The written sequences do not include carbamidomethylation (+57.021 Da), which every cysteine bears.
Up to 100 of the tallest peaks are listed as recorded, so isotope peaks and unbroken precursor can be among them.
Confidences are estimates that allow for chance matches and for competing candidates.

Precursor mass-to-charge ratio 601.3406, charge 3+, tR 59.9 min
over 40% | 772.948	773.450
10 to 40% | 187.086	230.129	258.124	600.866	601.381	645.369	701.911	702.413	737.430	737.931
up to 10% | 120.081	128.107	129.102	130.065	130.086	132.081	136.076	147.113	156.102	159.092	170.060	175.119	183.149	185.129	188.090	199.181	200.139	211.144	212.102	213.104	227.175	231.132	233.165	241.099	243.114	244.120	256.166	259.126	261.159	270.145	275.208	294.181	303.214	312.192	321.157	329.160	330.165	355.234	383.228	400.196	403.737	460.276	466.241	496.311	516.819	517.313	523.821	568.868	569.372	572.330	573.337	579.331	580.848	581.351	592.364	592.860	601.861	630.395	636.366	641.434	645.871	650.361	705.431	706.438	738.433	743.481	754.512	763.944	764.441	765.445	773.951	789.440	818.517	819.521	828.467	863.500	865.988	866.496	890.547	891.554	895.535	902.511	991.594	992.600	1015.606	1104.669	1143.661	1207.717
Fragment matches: 175.119 is y1; 466.241 is y4; 650.361 is y6; 403.737 is y7++; 460.276 is y8++; 516.819 is y9++; 580.848 is y10++; 645.369 is y11++; 701.911 is y12++; 737.430 is y13++; 772.948 is y14++; 865.988 is y15++; 258.124 is b2; 329.160 is b3; 400.196 is b4; 321.157 is y2-NH3; 789.440 is y7-NH3; 1015.606 is y9-NH3; 1143.661 is y10-NH3; 572.330 is y10-NH3++; 636.366 is y11-H2O++; 763.944 is y14-H2O++; 764.441 is y14-NH3++; 230.129 is a2; 185.129 is internal-AL; 199.181 is internal-IL-CO; 227.175 is internal-IL; 256.166 is internal-AAL; 355.234 is internal-QIL; 136.076 is imm Y; 159.092 is imm W; 231.132 is a2 iso1; 259.126 is b2 iso1; 330.165 is b3 iso1; 581.351 is y10++ iso1; 645.871 is y11++ iso1; 702.413 is y12++ iso1; 737.931 is y13++ iso1; 738.433 is y13++ iso2; 773.450 is y14++ iso1; 773.951 is y14++ iso2; 866.496 is y15++ iso1
Ranking:
#1 AWAALEQILRALGAYR (confidence 0.99)
PTMs: none
Molecular formula: C83H132N24O21
Calculated monoisotopic mass: 1800.9999 Da
Mass error: +0.0 ppm
Explained intensity: 73%
Backbone bonds with an ion: 12 of 15
Observed mass: 1801.000 Da

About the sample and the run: Sample conditions: run type: standard. Fragmented using HCD. These are synthetic peptides, not a digest.